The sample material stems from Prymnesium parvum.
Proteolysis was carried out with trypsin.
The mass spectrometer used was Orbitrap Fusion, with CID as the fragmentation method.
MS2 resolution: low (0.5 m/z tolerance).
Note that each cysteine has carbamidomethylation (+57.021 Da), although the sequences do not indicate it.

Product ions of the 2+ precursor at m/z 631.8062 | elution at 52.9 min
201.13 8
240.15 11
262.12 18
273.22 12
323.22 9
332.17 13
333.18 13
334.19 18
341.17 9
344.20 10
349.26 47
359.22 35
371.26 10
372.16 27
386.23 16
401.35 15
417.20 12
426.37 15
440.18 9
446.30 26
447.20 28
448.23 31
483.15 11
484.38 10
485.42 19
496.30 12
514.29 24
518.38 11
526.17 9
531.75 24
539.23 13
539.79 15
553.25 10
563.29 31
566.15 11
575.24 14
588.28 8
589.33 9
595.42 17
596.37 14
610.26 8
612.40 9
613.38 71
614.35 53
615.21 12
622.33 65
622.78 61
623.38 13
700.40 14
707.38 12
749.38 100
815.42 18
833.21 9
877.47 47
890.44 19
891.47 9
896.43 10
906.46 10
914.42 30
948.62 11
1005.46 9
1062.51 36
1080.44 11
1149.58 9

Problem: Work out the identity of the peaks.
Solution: 201.13 = b2; 240.15 = b3-H2O; 262.12 = y2; 332.17 = y3-NH3; 349.26 = y3; 386.23 = b5; 448.23 = y4; 496.30 = b6-H2O; 514.29 = b6; 531.75 = y10++; 563.29 = y5; 575.24 = y11++; 622.33 = precursor-H2O++; 700.40 = b7; 749.38 = y6; 815.42 = b8; 877.47 = y7; 896.43 = b9-H2O; 914.42 = b9; 1005.46 = y9; 1062.51 = y10; 1149.58 = y11

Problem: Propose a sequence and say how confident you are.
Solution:
1. LSGGAQWDVSSR (confidence 0.99)

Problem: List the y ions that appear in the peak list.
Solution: y2, y3, y4, y5, y6, y7, y9, y10 and y11.